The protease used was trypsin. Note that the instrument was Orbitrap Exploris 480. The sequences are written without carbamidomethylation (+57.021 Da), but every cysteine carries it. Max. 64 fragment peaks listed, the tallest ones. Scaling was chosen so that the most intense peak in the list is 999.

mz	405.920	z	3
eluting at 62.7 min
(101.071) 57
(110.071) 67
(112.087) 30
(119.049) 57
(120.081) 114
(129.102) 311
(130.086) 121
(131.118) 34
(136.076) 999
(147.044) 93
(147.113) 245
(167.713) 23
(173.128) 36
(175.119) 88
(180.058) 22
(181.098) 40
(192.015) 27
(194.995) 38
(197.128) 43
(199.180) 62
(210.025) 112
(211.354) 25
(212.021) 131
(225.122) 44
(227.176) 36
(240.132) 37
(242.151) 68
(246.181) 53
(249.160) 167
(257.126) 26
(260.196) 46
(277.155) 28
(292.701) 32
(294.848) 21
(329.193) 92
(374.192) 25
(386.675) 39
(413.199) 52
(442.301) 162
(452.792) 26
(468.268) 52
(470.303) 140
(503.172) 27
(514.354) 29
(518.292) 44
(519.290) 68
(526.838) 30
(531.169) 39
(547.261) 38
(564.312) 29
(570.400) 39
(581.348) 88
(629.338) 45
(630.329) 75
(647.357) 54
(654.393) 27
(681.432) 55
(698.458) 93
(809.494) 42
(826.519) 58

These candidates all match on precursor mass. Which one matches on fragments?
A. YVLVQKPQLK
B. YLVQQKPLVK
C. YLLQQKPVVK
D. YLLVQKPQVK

C, that is, YLLQQKPVVK. How many b and y ions match? 3 for A, 5 for B, 11 for C and 6 for D.

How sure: near certain, 99%
Peak labels:
147.113: y1+
246.181: y2+
173.128: y3++
442.301: y4+
570.400: y5+
698.458: y6+
826.519: y7+
470.303: y8++
526.838: y9++
277.155: b2+
518.292: b4+
129.102: y1-H2O+
130.086: y1-NH3+
681.432: y6-NH3+
809.494: y7-NH3+
629.338: b5-NH3+
249.160: a2+
197.128: int PV
199.180: int LL-CO
227.176: int LL
242.151: int LQ
257.126: int QQ
101.071: Imm-Q
136.076: Imm-Y